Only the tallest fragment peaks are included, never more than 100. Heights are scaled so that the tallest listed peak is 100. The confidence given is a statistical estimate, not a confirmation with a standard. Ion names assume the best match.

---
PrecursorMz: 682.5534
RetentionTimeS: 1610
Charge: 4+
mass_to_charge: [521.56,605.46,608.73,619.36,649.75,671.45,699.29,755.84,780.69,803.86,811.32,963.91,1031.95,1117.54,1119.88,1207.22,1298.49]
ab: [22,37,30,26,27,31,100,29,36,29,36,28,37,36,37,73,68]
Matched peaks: 649.75 (y11^2+) | 699.29 (y12^2+) | 755.84 (y13^2+) | 780.69 (y21^3+) | 811.32 (y7) | 963.91 (y17^2+) | 1298.49 (y11)
Best match: DGNTGDIKEEGTLVDEDKGTDM[Oxidation]DEK (0.90)
Monoisotopic mass: 2726.1712 Da
Error: +4.9 ppm
Backbone bonds with an ion: 6 of 24
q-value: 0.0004
Order taken from the database: D1-T4, G5-K8, E9-T12, D15-K18, G19-K25

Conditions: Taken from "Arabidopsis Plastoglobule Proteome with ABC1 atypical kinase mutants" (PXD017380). Species: Arabidopsis thaliana. Sample conditions: strain: Col-0; time: 2.5 weeks growth; medium: soil, 16 hour photoperiod. Proteolysis: trypsin. What were the spectra measured on? Q Exactive.